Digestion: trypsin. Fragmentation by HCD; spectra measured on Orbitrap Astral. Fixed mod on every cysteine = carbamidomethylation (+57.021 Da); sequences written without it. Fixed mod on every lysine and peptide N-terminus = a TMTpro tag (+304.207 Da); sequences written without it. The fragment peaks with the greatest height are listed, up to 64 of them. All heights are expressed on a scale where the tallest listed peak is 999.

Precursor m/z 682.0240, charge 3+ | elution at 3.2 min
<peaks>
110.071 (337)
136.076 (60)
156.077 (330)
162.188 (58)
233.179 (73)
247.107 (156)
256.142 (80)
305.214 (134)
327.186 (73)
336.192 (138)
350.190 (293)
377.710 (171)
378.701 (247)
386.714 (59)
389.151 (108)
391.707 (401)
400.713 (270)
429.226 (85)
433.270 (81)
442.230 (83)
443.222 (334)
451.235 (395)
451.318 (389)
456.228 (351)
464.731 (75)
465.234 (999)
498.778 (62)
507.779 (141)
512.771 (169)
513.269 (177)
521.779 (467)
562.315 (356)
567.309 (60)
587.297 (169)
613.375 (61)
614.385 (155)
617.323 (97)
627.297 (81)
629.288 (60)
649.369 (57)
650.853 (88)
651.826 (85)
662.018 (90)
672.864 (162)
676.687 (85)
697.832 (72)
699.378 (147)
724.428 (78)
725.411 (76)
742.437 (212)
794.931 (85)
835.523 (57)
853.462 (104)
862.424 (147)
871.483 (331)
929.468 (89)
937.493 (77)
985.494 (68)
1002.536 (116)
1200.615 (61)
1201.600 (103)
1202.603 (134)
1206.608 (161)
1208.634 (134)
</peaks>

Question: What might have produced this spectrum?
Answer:
1. QEHTELMEQYK: 0.99

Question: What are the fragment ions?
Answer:
110.071	H immonium
136.076	Y immonium
305.214	cleaved tag
350.190	b3^2
389.151	internal MEQ
391.707	b4-18^2
400.713	b4^2
433.270	b1
451.318	y1
456.228	b5-18^2
465.234	b5^2
512.771	b6-18^2
513.269	b6-17^2
521.779	b6^2
562.315	b2
587.297	b7^2
614.385	y2
651.826	b8^2
699.378	b3
724.428	y3-18
725.411	y3-17
742.437	y3
853.462	y4-18
871.483	y4
929.468	b5
985.494	y5-17
1002.536	y5

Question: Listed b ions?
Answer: b1, b2, b3, b4, b5, b6, b7 and b8.

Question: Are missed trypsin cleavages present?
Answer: No site was missed.

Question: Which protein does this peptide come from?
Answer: Calcium-binding and coiled-coil domain-containing protein 1 (CALCOCO1, Q9P1Z2), residues 193 to 203.

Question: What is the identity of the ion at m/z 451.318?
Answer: Peak m/z 451.318 -> y1: the last residue (K), charge 1+.